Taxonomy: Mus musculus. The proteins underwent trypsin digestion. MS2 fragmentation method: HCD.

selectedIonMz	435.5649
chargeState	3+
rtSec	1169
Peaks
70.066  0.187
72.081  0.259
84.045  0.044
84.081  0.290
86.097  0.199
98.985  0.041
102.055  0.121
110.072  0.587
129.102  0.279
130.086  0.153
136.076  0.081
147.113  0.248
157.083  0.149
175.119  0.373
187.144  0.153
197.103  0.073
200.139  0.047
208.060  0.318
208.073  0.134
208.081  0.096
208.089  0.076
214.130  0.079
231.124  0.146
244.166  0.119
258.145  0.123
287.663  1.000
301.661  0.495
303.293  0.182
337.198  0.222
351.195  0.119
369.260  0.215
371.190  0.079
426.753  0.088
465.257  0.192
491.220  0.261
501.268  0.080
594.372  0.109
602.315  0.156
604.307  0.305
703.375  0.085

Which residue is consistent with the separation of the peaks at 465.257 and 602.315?
Taking the difference yields 137.058, in agreement with histidine (H), residue mass 137.059.

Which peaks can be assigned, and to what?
{"110.072": "immonium H", "301.661": "b6^2", "175.119": "y1", "604.307": "y5", "491.220": "y4", "72.081": "immonium V", "86.097": "immonium L/I", "465.257": "b5", "70.066": "immonium P", "602.315": "b6", "351.195": "b7^2", "703.375": "y6", "214.130": "b2", "197.103": "b2-17"}

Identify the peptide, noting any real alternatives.
GRPPGHVLSNDR
Confidence: very strong, 99%

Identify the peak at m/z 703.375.
The ion observed at m/z 703.375 is y6. It represents the last 6 residues (VLSNDR), charge 1+.

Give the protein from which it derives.
Deoxynucleotidyltransferase terminal-interacting protein 1 (Dnttip1, Q99LB0), residues 168 to 179.

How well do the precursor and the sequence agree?
Referenced to the computed m/z of 435.5655, the error is -1.3 ppm.

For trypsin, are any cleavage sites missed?
No, none.